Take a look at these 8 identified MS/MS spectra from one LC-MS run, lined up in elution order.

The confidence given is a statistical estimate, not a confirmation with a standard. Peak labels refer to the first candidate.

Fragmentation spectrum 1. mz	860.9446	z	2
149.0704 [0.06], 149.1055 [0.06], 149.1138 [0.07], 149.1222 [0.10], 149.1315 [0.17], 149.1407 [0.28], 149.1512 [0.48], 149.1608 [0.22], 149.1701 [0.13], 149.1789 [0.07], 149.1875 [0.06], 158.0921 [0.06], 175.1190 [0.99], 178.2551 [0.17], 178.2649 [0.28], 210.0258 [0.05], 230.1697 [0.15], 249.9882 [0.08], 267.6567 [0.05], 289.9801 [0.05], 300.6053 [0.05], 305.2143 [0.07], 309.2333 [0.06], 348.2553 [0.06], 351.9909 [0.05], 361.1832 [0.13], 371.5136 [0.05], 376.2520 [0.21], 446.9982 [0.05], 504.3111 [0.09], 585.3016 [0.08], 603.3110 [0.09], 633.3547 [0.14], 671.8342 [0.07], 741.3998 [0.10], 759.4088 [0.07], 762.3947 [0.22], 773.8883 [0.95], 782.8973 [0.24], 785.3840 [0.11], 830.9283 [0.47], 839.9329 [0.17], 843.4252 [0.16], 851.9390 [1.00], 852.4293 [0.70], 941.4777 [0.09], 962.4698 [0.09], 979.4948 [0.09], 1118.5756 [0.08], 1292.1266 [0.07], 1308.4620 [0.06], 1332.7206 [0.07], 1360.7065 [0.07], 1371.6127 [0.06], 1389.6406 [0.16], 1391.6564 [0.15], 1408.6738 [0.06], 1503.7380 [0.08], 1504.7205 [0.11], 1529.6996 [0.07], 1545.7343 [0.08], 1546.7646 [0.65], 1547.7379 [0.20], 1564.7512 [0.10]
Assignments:
175.1190: y1+ +R
361.1832: y3+ +AD
603.3110: y5+ +LE
759.4088: y6+ +R
376.2520: b1+ +(tmtpro)-A
504.3111: b2+ +Q
633.3547: b3+ +E
762.3947: b4+ +E
962.4698: b6+ +AE
1118.5756: b7+ +R
1360.7065: b9+ +LE
1546.7646: b11+ +AD
773.8883: b11++
158.0921: y1-NH3+
585.3016: y5-H2O+
741.3998: y6-H2O+
941.4777: y8-H2O+
348.2553: a1+
851.9390: prec-H2O++
852.4293: prec-NH3++
305.2143: intact tag
Candidate: (tmtpro)-AQEEAERLEADR
Probability correct: 0.99
Monoisotopic mass: 1719.8712 Da; Mass error: +2.0 ppm; Species: Mus musculus

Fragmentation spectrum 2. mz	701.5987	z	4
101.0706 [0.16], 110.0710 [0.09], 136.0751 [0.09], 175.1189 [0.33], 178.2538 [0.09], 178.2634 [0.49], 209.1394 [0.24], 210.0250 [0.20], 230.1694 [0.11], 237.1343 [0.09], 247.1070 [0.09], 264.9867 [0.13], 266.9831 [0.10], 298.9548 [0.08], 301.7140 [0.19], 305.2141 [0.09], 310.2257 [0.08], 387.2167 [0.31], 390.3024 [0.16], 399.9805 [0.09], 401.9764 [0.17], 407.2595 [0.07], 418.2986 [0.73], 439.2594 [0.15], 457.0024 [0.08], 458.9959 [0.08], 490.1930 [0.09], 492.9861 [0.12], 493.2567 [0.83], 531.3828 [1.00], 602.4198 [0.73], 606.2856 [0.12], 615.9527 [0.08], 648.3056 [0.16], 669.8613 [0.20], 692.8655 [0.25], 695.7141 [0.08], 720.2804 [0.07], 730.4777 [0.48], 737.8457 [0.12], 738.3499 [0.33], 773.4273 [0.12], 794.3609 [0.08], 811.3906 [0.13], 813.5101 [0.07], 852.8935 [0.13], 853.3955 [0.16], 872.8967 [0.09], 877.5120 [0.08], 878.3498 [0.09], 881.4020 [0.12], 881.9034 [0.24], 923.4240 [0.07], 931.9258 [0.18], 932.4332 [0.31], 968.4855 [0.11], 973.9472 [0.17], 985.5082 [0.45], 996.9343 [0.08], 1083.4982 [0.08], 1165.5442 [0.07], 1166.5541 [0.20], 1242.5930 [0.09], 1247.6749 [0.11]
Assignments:
175.1189: y1+ +R
773.4273: y6+
387.2167: y6++
985.5082: y8+ +PD
493.2567: y8++
418.2986: b1+ +(tmtpro)-I
531.3828: b2+ +L
602.4198: b3+ +A
730.4777: b4+ +Q
877.5120: b5+ +M(ox)
968.4855: y8-NH3+
1083.4982: y9-NH3+
606.2856: y10-NH3++
813.5101: b5-CH4SO+
390.3024: a1+
101.0706: Q immonium
136.0751: Y immonium
305.2141: intact tag
Candidate: (tmtpro)-ILAQM(ox)TGTEYM(ox)QDPDEEALRR
Probability correct: 0.90
Monoisotopic mass: 2802.3489 Da; Mass error: +6.0 ppm; Species: Mus musculus

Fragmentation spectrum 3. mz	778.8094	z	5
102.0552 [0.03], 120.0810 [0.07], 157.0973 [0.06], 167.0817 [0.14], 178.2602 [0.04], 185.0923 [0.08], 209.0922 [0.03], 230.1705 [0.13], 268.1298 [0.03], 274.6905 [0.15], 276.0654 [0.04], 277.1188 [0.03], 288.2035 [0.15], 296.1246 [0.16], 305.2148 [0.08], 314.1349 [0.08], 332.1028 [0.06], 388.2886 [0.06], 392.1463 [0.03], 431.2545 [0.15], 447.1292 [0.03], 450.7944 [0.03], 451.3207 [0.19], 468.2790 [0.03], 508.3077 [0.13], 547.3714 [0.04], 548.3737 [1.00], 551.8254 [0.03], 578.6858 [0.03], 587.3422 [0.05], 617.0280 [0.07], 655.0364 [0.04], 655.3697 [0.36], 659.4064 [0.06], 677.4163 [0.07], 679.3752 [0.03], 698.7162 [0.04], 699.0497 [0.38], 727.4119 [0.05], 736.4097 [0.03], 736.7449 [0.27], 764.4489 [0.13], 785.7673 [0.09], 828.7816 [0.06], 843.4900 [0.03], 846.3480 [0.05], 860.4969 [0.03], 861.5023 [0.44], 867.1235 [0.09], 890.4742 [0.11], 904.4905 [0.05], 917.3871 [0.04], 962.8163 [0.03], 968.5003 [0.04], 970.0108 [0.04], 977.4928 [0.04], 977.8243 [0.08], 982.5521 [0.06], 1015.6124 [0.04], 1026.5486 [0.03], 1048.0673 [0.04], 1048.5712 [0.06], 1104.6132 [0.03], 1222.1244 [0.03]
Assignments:
451.3207: y1+ +K(tmtpro)
548.3737: y2+ +P
274.6905: y2++
677.4163: y3+ +E
764.4489: y4+ +S
861.5023: y5+ +P
431.2545: y5++
468.2790: b1+ +(tmtpro)-Y
450.7944: b2++ +K(tmtpro)
1015.6124: b3+ +D
508.3077: b3++
551.8254: b4++ +S
587.3422: b5++ +A
578.6858: b7+++ +QK(tmtpro)
617.0280: b8+++ +D
982.5521: b9++ +D
655.3697: b9+++
1048.0673: b10++ +M
699.0497: b10+++
1104.6132: b11++ +I
736.7449: b11+++
785.7673: b12+++ +F
828.7816: b13+++ +E
867.1235: b14+++ +D
977.4928: b17+++ +C(cam)GN
659.4064: y3-H2O+
843.4900: y5-H2O+
157.0973: int PS-CO
167.0817: int PS-H2O
185.0923: int PS
276.0654: int DC(cam)
277.1188: int FE
296.1246: int PSE-H2O
314.1349: int PSE
332.1028: int C(cam)GN
392.1463: int FED
447.1292: int DC(cam)GN
102.0552: E immonium
120.0810: F immonium
305.2148: intact tag
977.8243: b17+++ iso1
1048.5712: b10++ iso1
Candidate: (tmtpro)-YK(tmtpro)DSAQK(tmtpro)DDMIFEDC(cam)GNVPSEPK(tmtpro)
Probability correct: 0.99
Monoisotopic mass: 3889.0020 Da; Mass error: +2.2 ppm; Species: Mus musculus

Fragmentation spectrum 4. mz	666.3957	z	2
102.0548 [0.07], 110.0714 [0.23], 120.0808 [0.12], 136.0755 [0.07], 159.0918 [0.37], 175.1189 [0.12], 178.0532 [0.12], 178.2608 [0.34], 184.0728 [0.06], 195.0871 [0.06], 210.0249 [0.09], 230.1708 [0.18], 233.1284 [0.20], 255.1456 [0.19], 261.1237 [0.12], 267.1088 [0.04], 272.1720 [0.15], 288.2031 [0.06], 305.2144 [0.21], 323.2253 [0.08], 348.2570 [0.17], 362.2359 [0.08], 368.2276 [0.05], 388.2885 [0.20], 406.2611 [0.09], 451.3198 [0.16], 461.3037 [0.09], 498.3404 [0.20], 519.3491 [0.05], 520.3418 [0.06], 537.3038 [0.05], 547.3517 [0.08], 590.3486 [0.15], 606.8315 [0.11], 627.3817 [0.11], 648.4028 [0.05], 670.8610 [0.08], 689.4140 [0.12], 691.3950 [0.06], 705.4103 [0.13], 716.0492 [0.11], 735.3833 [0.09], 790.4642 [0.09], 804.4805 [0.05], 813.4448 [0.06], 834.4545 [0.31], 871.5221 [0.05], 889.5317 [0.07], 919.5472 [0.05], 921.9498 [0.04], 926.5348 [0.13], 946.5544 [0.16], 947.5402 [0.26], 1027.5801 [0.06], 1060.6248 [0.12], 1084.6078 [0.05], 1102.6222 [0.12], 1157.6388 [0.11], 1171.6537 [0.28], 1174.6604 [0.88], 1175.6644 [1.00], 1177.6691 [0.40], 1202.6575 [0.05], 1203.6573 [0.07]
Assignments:
175.1189: y1+ +R
272.1720: y2+ +P
498.3404: y4+ +LL
627.3817: y5+ +E
813.4448: y7+ +GE
926.5348: y8+ +L
406.2611: b1+ +(tmtpro)-T
519.3491: b2+ +L
705.4103: b4+ +GE
834.4545: b5+ +E
947.5402: b6+ +L
1060.6248: b7+ +L
255.1456: y2-NH3+
368.2276: y3-NH3+
919.5472: a6+
102.0548: E immonium
305.2144: intact tag
Candidate: (tmtpro)-TLGEELLPR
Probability correct: 0.99
Monoisotopic mass: 1330.7781 Da; Mass error: -0.9 ppm; Species: Mus musculus

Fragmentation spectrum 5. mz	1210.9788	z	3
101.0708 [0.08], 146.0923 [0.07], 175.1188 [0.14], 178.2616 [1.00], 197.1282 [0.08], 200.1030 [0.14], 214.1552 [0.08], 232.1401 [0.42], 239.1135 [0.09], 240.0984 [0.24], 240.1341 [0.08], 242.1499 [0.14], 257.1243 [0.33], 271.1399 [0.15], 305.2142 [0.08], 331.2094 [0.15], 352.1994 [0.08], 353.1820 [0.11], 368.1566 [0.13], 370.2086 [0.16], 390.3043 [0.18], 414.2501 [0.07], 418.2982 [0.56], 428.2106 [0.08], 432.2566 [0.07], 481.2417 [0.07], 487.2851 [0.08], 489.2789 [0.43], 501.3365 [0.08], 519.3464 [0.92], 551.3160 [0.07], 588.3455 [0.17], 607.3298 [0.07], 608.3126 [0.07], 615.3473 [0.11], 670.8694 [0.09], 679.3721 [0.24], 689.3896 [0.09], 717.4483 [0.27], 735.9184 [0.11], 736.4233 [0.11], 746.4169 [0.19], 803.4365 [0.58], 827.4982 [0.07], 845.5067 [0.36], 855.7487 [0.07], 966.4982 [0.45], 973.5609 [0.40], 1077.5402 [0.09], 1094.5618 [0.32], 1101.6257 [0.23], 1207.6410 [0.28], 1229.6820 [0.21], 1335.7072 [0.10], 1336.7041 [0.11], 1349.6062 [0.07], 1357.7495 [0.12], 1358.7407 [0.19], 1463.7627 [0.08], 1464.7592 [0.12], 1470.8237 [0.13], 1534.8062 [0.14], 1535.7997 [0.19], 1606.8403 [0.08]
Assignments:
175.1188: y1+ +R
232.1401: y2+ +G
331.2094: y3+ +V
432.2566: y4+ +T
489.2789: y5+ +G
588.3455: y6+ +V
689.3896: y7+ +T
746.4169: y8+ +G
803.4365: y9+ +G
966.4982: y10+ +Y
1094.5618: y11+ +Q
1207.6410: y12+ +L
1335.7072: y13+ +Q
1463.7627: y14+ +Q
1534.8062: y15+ +A
418.2982: b1+ +(tmtpro)-I
519.3464: b2+ +T
717.4483: b4+ +PT
845.5067: b5+ +Q
973.5609: b6+ +Q
1101.6257: b7+ +Q
1229.6820: b8+ +Q
1357.7495: b9+ +Q
1470.8237: b10+ +I
414.2501: y4-H2O+
1077.5402: y11-NH3+
501.3365: b2-H2O+
827.4982: b5-H2O+
390.3043: a1+
200.1030: int AQ
214.1552: int QI-CO
242.1499: int QI
257.1243: int QQ
271.1399: int AQA
370.2086: int QQI
101.0708: Q immonium
305.2142: intact tag
1336.7041: y13+ iso1
1464.7592: y14+ iso1
1535.7997: y15+ iso1
Candidate: (tmtpro)-ITPTQQQQQIQLDAQAAQQLQYGGTVGTVGR
Probability correct: 0.99
Monoisotopic mass: 3629.9086 Da; Mass error: +1.6 ppm; Species: Mus musculus

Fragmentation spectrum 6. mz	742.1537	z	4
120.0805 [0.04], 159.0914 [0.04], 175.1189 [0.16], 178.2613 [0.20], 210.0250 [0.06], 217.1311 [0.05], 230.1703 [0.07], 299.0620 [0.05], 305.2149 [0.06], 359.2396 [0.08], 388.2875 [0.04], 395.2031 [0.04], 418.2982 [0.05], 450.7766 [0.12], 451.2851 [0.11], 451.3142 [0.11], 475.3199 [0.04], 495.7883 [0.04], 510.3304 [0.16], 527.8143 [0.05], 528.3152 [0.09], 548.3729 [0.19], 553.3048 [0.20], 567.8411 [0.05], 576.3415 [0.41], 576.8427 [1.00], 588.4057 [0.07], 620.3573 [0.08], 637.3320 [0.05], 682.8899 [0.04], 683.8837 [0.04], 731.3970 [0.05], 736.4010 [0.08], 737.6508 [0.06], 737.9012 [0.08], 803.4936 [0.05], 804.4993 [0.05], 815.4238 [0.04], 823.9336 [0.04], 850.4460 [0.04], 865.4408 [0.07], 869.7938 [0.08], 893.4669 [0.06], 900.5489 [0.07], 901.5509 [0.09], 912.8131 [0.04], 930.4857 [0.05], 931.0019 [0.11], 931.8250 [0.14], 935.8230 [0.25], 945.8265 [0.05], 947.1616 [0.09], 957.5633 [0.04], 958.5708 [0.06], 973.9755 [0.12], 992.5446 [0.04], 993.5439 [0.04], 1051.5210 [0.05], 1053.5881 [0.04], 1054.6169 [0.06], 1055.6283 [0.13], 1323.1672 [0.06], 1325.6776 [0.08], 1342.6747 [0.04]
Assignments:
175.1189: y1+ +R
359.2396: y3+ +AI
510.3304: y6++ +VK(tmtpro)E
567.8411: y7++ +D
682.8899: y9++ +TE
823.9336: y11++ +H(ox)E
931.0019: y13++ +TL
418.2982: b1+ +(tmtpro)-L
475.3199: b2+ +G
588.4057: b3+ +L
495.7883: b6++ +MRD
553.3048: b7++ +D
973.9755: b14++
869.7938: b17+++ +VK(tmtpro)E
893.4669: b18+++ +A
815.4238: y11-NH3++
737.6508: prec-H2O++++
737.9012: prec-NH3++++
305.2149: intact tag
Candidate: (tmtpro)-LGLMRDDTLH(ox)ETEDVK(tmtpro)EAIR
Probability correct: 0.85
Next best: (tmtpro)-LGLM(ox)RDDTLHETEDVK(tmtpro)EAIR 0.10
Positional isomers that this scan does not fully resolve.
Monoisotopic mass: 2964.5836 Da; Mass error: +0.7 ppm; Species: Mus musculus

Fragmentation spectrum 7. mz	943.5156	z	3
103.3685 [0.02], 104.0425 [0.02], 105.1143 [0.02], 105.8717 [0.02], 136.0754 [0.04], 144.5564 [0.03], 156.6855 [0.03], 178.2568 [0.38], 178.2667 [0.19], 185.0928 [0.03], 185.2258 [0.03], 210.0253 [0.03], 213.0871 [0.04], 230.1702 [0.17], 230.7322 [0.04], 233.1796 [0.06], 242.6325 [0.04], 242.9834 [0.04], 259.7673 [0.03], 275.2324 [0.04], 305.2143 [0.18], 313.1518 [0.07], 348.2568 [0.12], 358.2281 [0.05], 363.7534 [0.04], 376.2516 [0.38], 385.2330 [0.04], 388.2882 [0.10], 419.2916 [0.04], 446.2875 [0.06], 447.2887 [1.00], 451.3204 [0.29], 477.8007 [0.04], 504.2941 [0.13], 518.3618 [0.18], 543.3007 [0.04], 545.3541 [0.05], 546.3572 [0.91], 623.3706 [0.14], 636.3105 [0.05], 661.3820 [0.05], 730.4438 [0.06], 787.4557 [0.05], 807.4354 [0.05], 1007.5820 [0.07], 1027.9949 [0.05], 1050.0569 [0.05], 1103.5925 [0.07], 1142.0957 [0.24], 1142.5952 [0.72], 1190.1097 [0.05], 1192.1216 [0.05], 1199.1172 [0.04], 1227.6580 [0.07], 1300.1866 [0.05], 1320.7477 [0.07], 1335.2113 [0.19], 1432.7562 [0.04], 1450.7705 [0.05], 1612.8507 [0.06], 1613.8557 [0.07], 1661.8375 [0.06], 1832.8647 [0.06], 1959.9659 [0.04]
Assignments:
451.3204: y1+ +K(tmtpro)
623.3706: y3+ +GD
1007.5820: y6+ +LRD
504.2941: y6++
1320.7477: y9+ +ALE
1612.8507: y11+ +YE
1050.0569: y17++
1142.0957: y19++ +PS
376.2516: b1+ +(tmtpro)-A
447.2887: b2+ +A
546.3572: b3+ +V
730.4438: b5+ +PS
1103.5925: b10+
1432.7562: y10-NH3+
348.2568: a1+
419.2916: a2+
518.3618: a3+
185.0928: int PS
313.1518: int PSGA
136.0754: Y immonium
305.2143: intact tag
1613.8557: y11+ iso1
Candidate: (tmtpro)-AAVPSGASTGIYEALELRDGDK(tmtpro)
Probability correct: 0.99
Monoisotopic mass: 2827.5213 Da; Mass error: +1.3 ppm

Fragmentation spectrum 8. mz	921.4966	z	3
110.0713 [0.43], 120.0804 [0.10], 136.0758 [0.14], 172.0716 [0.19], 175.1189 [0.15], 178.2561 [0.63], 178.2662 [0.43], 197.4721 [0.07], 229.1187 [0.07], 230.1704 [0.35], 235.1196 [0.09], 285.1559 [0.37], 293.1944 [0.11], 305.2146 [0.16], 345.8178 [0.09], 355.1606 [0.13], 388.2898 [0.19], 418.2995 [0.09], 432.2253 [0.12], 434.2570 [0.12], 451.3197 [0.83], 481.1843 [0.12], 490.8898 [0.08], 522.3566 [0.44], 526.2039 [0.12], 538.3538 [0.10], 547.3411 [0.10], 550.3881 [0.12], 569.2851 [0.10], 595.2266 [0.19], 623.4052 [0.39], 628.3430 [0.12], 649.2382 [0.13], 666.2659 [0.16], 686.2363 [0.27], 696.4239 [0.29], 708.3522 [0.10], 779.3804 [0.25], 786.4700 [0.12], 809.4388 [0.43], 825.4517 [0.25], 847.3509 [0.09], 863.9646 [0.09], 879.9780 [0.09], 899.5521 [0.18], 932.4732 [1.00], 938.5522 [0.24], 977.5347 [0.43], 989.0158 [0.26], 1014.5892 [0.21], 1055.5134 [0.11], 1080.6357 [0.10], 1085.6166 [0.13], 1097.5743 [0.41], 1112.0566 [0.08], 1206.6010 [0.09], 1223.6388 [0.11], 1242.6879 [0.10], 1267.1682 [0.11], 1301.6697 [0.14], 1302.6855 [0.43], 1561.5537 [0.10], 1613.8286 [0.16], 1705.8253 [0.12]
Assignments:
451.3197: y1+ +K(tmtpro)
522.3566: y2+ +A
623.4052: y3+ +T
786.4700: y4+ +Y
899.5521: y5+ +L
1242.6879: y8+ +EVD
977.5347: y15++
434.2570: b1+ +(tmtpro)-E
547.3411: b2+ +I
809.4388: b4+ +FD
1223.6388: b8+
932.4732: b14++
989.0158: b15++ +L
1206.6010: b8-NH3+
1302.6855: b9-H2O+
1112.0566: b17-H2O++
172.0716: int GN
229.1187: int VE
120.0804: F immonium
136.0758: Y immonium
305.2146: intact tag
Candidate: (tmtpro)-EIFDSRGNPTVEVDLYTAK(tmtpro)
Probability correct: 0.90
Monoisotopic mass: 2761.4784 Da; Mass error: -3.8 ppm

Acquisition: Derived from Mus musculus. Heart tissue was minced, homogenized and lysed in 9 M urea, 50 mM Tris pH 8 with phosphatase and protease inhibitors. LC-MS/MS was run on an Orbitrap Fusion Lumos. Sample conditions: material: heart. Protein digestion was performed with trypsin. How were the spectra acquired? On Orbitrap Fusion Lumos, using HCD.